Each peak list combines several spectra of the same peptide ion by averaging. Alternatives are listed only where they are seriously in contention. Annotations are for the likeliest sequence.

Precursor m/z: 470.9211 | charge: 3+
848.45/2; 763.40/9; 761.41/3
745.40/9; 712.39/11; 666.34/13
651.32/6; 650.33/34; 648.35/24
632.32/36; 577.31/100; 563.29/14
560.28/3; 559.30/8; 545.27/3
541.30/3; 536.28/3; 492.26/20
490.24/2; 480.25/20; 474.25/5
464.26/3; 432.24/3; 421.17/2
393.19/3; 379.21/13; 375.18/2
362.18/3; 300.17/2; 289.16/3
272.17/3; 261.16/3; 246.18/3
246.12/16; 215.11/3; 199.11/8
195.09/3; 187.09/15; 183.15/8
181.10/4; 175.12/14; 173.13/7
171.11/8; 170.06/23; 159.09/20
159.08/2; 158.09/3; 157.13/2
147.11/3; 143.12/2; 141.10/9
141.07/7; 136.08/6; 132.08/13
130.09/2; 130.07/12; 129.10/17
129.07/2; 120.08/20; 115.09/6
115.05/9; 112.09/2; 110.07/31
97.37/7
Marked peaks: 175.12: y1 +R; 379.21: y3 +FG; 480.25: y4 +T; 577.31: y5 +P; 289.16: y5++; 648.35: y6 +A; 848.45: y8 +SL; 195.09: b2 +HG; 393.19: b4 +PT; 492.26: b5 +V; 563.29: b6 +A; 650.33: b7 +S; 763.40: b8 +L; 158.09: y1-NH3; 215.11: y2-NH3; 362.18: y3-NH3; 559.30: y5-H2O; 560.28: y5-NH3; 375.18: b4-H2O; 474.25: b5-H2O; 545.27: b6-H2O; 632.32: b7-H2O; 745.40: b8-H2O; 464.26: a5; 141.07: internal AS-H2O; 143.12: internal VA-CO; 159.08: internal AS; 171.11: internal VA; 181.10: internal PT-H2O; 199.11: internal PT; 110.07: imm. H; 112.09: imm. R-NH3; 120.08: imm. F; 651.32: b7 13C
Leading candidate: HGPTVASLAPTFGR, 99%
Elemental formula: C63H99N19O18; Monoisotopic mass: 1409.7415 Da; Matched intensity: 65%; Bonds covered: 10 of 13

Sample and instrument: Sample from Escherichia coli. Ion dissociation was performed by HCD.